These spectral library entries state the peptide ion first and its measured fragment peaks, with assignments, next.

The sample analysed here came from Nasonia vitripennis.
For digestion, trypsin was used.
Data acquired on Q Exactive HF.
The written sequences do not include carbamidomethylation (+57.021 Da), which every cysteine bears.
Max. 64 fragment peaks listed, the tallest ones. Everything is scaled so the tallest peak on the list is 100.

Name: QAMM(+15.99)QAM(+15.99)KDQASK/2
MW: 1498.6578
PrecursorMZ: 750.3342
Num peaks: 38
129.1020 22 y1-H2O
130.0860 6 y1-NH3
147.1122 10 y1
155.0818 7
172.1078 12 a2
175.1187 6
182.0931 8 b2-H2O
200.1029 23 b2
234.1460 37 y2
305.1808 23 y3
331.1418 9 b3
400.2314 7
416.2129 11 y4-NH3
433.2383 12 y4
461.1511 8 b4-NH3
478.1766 11 b4
553.2662 7
618.7871 27 y11-CH4SO²⁺
650.7819 11 y11²⁺
660.2464 19 b6-NH3
676.3509 7 y6
677.3334 10
677.8265 36
685.3789 11
686.3262 22
700.8173 8
709.3317 54
709.8245 100
718.3359 50 prec-CH4SO²⁺
732.8124 9
741.3297 52 prec-H2O²⁺
741.8259 72 prec-NH3²⁺
759.3939 10 y7-CH4SO
830.4479 7
894.4260 20 y8
986.4059 8
1105.5183 8 y10-CH4SO
1236.5709 6 y11-CH4SO
Certainty: 95%